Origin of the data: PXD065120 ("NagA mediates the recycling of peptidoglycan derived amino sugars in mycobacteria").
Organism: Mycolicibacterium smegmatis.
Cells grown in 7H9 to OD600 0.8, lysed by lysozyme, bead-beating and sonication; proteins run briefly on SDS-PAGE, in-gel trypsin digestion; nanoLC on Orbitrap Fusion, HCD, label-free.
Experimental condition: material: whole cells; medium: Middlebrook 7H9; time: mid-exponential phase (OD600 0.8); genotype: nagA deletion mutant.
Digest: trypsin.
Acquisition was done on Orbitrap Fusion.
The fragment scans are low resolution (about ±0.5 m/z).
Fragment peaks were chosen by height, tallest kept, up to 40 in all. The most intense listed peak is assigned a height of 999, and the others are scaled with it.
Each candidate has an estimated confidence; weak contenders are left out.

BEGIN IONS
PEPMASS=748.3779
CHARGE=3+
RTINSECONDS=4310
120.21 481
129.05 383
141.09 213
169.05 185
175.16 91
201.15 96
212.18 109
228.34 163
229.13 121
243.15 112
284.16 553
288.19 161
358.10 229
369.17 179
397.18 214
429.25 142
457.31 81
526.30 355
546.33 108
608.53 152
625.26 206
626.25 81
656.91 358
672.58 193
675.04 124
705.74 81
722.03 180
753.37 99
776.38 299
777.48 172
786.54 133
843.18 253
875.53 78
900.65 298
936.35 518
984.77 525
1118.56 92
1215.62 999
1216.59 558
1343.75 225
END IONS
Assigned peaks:
| m/z | ion |
|---|---|
| 175.16 | y1 |
| 288.19 | y2 |
| 546.33 | y4 |
| 776.38 | y6 |
| 875.53 | y7 |
| 1118.56 | y9 |
| 1215.62 | y10 |
| 608.53 | y10++ |
| 1343.75 | y11 |
| 672.58 | y11++ |
| 722.03 | y12++ |
| 786.54 | y13++ |
| 843.18 | y14++ |
| 900.65 | y15++ |
| 936.35 | y16++ |
| 984.77 | y17++ |
| 656.91 | y17+++ |
| 705.74 | y18+++ |
| 129.05 | b2 |
| 120.21 | imm(F) |
| 777.48 | y6 isotope |
| 1216.59 | y10 isotope |
Candidates:
- GAFPADLEVKPNEVTEEELR: 99%
Formula: C98H155N25O35
Calculated monoisotopic mass: 2242.1117 Da
Bond coverage: 15 of 19
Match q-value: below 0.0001
Residues whose order the peaks leave open: G1-A2, N12-E13, T15-E16